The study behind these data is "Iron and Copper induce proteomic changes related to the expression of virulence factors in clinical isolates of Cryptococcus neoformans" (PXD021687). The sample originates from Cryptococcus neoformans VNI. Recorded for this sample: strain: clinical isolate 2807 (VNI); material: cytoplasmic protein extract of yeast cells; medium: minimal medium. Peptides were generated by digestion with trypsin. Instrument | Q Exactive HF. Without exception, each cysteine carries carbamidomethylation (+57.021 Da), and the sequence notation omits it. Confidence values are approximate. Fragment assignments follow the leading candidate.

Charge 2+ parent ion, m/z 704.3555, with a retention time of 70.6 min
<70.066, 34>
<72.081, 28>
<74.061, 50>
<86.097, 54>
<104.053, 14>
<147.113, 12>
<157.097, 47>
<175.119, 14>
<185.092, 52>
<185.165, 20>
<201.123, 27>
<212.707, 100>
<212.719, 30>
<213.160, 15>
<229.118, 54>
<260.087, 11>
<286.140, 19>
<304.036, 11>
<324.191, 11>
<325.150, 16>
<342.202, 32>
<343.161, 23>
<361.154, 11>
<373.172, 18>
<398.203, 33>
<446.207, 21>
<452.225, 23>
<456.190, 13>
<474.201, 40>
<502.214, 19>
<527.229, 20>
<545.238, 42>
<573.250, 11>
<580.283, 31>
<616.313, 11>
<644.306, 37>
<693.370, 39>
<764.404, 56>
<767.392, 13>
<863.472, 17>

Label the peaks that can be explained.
{"y1": 175.119, "y3": 452.225, "y4": 580.283, "y5": 693.370, "y6": 764.404, "y7": 863.472, "b2": 185.092, "b3": 286.140, "b4": 343.161, "b5": 474.201, "b6": 545.238, "b7": 644.306, "b4-18": 325.150, "b5-18": 456.190, "b6-18": 527.229, "a2": 157.097, "a5": 446.207, "a7": 616.313, "int(TGMA)": 361.154, "imm(P)": 70.066, "imm(V)": 72.081, "imm(T)": 74.061, "imm(L/I)": 86.097, "imm(M)": 104.053}

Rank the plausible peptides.
SPTGMAVALQNYR [near certain]

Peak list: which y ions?
y1, y3, y4, y5, y6 and y7.

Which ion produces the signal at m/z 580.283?
m/z 580.283 is y4: the last 4 residues (QNYR), charge 1+.